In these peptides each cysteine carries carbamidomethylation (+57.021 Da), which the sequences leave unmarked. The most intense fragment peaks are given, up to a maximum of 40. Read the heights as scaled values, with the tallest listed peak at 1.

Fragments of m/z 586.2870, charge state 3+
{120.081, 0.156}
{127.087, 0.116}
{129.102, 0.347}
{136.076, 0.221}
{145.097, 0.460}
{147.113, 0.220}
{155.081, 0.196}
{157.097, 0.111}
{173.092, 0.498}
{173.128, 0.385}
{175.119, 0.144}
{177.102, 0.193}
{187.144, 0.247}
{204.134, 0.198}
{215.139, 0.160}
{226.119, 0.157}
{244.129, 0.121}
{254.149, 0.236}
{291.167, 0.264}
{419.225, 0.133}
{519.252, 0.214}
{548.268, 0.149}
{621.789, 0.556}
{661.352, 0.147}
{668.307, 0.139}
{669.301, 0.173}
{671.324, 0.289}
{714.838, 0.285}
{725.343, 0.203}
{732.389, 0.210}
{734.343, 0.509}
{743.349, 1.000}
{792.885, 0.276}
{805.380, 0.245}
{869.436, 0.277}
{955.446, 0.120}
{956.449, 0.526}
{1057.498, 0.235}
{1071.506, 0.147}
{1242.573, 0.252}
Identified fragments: 743.349 = y15²⁺; 621.789 = y12²⁺; 734.343 = y15-H2O²⁺; 173.092 = b2; 145.097 = a2; 129.102 = y1-H2O; 671.324 = y13²⁺; 714.838 = y14²⁺; 792.885 = y16²⁺; 291.167 = y3; 1242.573 = y12; 254.149 = b3-H2O; 147.113 = y1; 732.389 = y7; 204.134 = y2; 155.081 = b2-H2O; 226.119 = internal-VGS-H2O; 548.268 = y5; 1071.506 = y10; 661.352 = y6; 419.225 = y4; 244.129 = internal-VGS; 157.097 = internal-VG
Ranked matches:
  ATVGSVGNSDHALEQSGK	secure, 99%
Mods: none
Calculated monoisotopic mass: 1755.8388 Da
Share of listed intensity explained: 64%
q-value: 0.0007
Measured neutral mass: 1755.839 Da
Residues whose order the peaks leave open: A1-T2, G7-N8, S9-H11

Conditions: Digest: trypsin. These are HCD spectra acquired on Q Exactive HF.